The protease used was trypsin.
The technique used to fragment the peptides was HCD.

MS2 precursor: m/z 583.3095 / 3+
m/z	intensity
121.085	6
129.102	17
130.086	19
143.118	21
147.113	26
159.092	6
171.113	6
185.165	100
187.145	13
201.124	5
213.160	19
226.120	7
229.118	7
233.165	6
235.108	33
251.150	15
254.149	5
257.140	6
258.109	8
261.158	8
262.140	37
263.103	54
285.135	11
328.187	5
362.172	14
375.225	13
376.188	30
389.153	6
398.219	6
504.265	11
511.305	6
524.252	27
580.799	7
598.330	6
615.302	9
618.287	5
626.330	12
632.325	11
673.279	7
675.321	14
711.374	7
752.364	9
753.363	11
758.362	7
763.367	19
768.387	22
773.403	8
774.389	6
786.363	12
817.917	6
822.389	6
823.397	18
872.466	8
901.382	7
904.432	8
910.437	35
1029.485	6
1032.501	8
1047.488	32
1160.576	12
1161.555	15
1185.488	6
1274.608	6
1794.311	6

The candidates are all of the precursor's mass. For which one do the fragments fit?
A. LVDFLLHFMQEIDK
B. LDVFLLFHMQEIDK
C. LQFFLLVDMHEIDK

LVDFLLHFMQEIDK, option A. Compare the matched b and y ions: 15 for A, 13 for B and 5 for C.

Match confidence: 99%
Labelled peaks: 129.102 = y1-H2O, 130.086 = y1-NH3, 147.113 = y1, 185.165 = a2, 213.160 = b2, 235.108 = DF-CO internal, 251.150 = LH internal, 257.140 = HF-CO internal, 258.109 = QE internal, 262.140 = y2, 263.103 = DF internal, 285.135 = HF internal, 328.187 = b3, 362.172 = VDF internal, 375.225 = y3, 376.188 = DFL internal, 398.219 = LHF internal, 504.265 = y4, 511.305 = FLLH internal, 524.252 = y8²⁺, 580.799 = y9²⁺, 615.302 = y5-NH3, 632.325 = y5, 763.367 = y6, 768.387 = y12²⁺, 817.917 = y13²⁺, 910.437 = y7, 1029.485 = y8-H2O, 1047.488 = y8, 1160.576 = y9
Looks chimeric with: DLHASLDAVFGGNWNK, 3+, precursor 581.95. Ions: 229.118 = b2, 261.158 = y2, 675.321 = y6, 752.364 = b7, 822.389 = y7, 823.397 = b8